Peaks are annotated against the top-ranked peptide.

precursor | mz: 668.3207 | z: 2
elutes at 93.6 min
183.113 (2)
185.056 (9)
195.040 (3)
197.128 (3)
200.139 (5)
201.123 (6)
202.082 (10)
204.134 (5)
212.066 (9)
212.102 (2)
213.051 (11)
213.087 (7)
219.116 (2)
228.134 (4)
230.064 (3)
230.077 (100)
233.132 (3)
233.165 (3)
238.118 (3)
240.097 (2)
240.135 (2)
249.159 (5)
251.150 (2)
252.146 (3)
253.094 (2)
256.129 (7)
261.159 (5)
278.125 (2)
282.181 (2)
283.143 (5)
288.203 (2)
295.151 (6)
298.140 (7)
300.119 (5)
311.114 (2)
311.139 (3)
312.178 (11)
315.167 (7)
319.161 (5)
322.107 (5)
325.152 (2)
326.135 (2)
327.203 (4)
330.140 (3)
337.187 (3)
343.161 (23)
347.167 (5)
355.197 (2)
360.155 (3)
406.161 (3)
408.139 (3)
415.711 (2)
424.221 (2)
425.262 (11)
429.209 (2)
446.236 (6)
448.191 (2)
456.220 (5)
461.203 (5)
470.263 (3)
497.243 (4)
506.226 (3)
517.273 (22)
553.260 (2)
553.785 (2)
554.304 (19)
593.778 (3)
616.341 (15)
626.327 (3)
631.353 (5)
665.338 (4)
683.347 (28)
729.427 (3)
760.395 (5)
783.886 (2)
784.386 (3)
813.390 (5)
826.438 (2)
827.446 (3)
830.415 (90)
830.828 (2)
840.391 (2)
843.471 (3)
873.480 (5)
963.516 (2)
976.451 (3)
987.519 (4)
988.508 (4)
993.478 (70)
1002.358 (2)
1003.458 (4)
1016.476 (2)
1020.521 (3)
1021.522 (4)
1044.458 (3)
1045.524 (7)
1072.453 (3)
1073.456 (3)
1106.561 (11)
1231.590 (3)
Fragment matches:
mz,ion
312.178,y2
425.262,y3
554.304,y4
683.347,y5
830.415,y6
415.711,y6^2
993.478,y7
497.243,y7^2
1106.561,y8
553.785,y8^2
230.077,b2
343.161,b3
506.226,b4
295.151,y2-NH3
665.338,y5-H2O
813.390,y6-NH3
976.451,y7-NH3
212.066,b2-H2O
213.051,b2-NH3
325.152,b3-H2O
326.135,b3-NH3
202.082,a2
315.167,a3
200.139,int. NL-CO
228.134,int. NL
251.150,int. IH
283.143,int. YF-CO
311.139,int. YF
406.161,int. FEE
424.221,int. LYF
Hits:
  DNLYFEEIHR | very strong
Mods: none; Precursor mass error: +1.0 ppm; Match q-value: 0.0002; Protein match: Bacteriochlorophyllide d C-20 methyltransferase (bchU, Q8KGE0); Residues: 142-151; Specificity: one end was not made by the enzyme; Order not shown by the fragments: D1-N2, H9-R10

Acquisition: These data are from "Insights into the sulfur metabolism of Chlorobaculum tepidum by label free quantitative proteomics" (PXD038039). The biological material was derived from Chlorobaculum tepidum TLS. Conditions of this sample: material: whole cell lysate; time: 20 hours post incubation. The protease used was trypsin. Fragmentation technique: HCD.